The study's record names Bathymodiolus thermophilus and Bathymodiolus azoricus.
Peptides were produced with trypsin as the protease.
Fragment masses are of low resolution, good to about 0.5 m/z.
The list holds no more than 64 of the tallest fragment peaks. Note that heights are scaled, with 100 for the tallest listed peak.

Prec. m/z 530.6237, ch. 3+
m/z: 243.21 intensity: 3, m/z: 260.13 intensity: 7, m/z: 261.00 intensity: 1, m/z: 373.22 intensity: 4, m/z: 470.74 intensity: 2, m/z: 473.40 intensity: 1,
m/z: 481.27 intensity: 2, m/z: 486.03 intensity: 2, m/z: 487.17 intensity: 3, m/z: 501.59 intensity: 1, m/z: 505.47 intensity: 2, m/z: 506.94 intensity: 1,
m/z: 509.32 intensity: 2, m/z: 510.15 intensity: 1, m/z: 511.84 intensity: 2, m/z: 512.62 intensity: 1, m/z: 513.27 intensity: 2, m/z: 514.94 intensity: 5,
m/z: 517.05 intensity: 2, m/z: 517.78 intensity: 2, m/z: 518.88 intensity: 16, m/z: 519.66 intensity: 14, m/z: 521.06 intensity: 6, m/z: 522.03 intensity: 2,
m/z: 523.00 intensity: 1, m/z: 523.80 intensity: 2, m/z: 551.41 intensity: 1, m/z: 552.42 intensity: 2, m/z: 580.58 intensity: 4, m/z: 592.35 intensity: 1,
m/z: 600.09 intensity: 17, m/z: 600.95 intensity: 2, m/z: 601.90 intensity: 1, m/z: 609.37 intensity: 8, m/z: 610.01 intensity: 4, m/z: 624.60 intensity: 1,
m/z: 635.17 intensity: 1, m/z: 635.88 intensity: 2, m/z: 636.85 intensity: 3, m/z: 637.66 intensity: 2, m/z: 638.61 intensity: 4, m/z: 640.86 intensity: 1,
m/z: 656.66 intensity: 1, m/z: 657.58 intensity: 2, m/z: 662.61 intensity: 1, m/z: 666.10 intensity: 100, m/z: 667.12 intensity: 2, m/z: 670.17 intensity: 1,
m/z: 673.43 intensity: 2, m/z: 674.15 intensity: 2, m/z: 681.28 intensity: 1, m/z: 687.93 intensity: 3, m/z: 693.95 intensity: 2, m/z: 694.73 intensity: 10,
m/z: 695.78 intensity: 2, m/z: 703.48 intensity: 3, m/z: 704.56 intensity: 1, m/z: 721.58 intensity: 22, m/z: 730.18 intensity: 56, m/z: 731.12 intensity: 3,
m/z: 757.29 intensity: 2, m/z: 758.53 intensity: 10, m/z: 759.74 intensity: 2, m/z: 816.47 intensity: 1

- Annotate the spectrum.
  260.13 is b2, 373.22 is b3, 552.42 is y10^2, 609.37 is y11^2, 666.10 is y12^2, 703.48 is y6, 704.56 is y6+i, 730.18 is y13^2

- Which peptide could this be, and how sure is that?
  MQLNASEISDLIKK
Chance of being right: 99%